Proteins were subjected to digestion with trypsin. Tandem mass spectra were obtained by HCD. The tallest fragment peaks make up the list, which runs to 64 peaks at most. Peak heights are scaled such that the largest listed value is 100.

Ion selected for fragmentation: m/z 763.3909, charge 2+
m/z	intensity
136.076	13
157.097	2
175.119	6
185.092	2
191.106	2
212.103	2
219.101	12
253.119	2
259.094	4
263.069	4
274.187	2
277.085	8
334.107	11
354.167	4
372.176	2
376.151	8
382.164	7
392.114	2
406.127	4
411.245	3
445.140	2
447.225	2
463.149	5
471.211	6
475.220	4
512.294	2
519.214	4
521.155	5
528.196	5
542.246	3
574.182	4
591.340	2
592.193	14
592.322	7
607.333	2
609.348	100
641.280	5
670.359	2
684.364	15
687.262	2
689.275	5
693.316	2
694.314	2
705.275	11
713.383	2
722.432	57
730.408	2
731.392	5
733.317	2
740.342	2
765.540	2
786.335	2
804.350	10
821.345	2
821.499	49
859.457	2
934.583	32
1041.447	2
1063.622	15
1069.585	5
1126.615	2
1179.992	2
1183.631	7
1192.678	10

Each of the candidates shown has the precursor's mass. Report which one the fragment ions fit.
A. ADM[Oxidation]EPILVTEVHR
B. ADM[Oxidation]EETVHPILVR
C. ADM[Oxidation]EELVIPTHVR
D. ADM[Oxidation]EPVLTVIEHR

Chosen: C (ADM[Oxidation]EELVIPTHVR). Matched b and y ions per candidate: 7 for A, 9 for B, 16 for C and 6 for D.

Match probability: 99%
Ion assignments: y1 = 175.119, int. EE = 259.094, int. DM[Oxidation] = 263.069, y2 = 274.187, int. M[Oxidation]E = 277.085, b3 = 334.107, int. EEL-H2O = 354.167, int. EEL = 372.176, int. DM[Oxidation]E = 392.114, int. M[Oxidation]EE = 406.127, y3 = 411.245, b4-H2O = 445.140, b4 = 463.149, y4 = 512.294, int. M[Oxidation]EEL = 519.214, int. DM[Oxidation]EE = 521.155, b5-CH4SO = 528.196, b5-H2O = 574.182, y5-H2O = 591.340, b5 = 592.193, y5-NH3 = 592.322, y5 = 609.348, b6-CH4SO = 641.280, y11 2+ = 670.359, b6-H2O = 687.262, b6 = 705.275, y6 = 722.432, precursor-CH4SO 2+ = 731.392, b7-CH4SO = 740.342, b7-H2O = 786.335, b7 = 804.350, y7 = 821.499, y8 = 934.583, y9 = 1063.622, y10 = 1192.678